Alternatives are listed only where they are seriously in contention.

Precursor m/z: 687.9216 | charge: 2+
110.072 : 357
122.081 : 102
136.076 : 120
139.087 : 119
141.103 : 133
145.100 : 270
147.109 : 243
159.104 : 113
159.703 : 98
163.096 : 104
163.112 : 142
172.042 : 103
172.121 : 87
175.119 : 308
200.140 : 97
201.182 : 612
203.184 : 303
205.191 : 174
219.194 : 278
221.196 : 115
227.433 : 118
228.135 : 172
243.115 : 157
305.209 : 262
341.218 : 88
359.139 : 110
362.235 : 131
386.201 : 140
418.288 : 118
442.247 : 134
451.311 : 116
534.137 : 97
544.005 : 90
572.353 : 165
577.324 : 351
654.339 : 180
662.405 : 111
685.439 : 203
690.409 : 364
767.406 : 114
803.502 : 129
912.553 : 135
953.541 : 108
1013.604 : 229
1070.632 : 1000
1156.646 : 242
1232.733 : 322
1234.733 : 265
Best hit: (itraq8)-GTNIILNLGR
Confidence: 0.99
Lower-ranked matches: nothing close
Chemical formula: C53[13C]7H107N18[15N]O17
Calculated mass: 1373.8298 Da
Matched intensity: 23%
Precursor neutral mass: 1373.829 Da
Annotated peaks:
175.119 y1
572.353 y5
685.439 y6
912.553 y8
1013.604 y9
362.235 b1
577.324 b3
690.409 b4
803.502 b5
442.247 y4-NH3
341.218 internal NII

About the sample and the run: The material is from Capra hircus. Sample conditions: strain: Anhui white goat; material: ovary; itraq mix: prepubertal and pubertal ovaries. Proteins were subjected to digestion with trypsin. Which instrument? Q Exactive HF.